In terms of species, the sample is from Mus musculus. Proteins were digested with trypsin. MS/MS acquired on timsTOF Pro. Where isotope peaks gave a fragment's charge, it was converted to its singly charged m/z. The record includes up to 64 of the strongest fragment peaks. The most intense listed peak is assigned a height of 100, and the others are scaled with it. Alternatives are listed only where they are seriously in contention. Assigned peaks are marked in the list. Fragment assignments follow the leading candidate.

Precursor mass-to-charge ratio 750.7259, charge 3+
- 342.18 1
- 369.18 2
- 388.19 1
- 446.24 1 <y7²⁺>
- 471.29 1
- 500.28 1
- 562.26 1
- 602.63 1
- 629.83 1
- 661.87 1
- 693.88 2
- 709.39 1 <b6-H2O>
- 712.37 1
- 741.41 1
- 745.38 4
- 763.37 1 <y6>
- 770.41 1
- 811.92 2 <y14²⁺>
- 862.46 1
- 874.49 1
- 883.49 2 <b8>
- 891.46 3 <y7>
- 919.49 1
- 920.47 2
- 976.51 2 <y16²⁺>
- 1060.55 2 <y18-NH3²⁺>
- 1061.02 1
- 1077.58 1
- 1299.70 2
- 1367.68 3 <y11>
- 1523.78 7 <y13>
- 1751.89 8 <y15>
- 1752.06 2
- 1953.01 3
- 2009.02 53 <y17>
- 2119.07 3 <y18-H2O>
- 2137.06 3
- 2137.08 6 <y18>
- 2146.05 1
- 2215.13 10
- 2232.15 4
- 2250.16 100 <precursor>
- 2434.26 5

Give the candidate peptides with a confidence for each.
- LQGK[+72.0211]EVGVYEALKDDSWLK, probability 0.90

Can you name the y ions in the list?
y6, y7, y11, y13, y14, y15, y16, y17 and y18.

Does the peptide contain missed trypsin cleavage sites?
Missed after K13; count 1.

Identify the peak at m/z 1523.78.
The peak at m/z 1523.78 is y13: the last 13 residues (GVYEALKDDSWLK), charge 1+.

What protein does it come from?
Malate dehydrogenase, cytoplasmic (Mdh1, P14152), residues 202 to 220.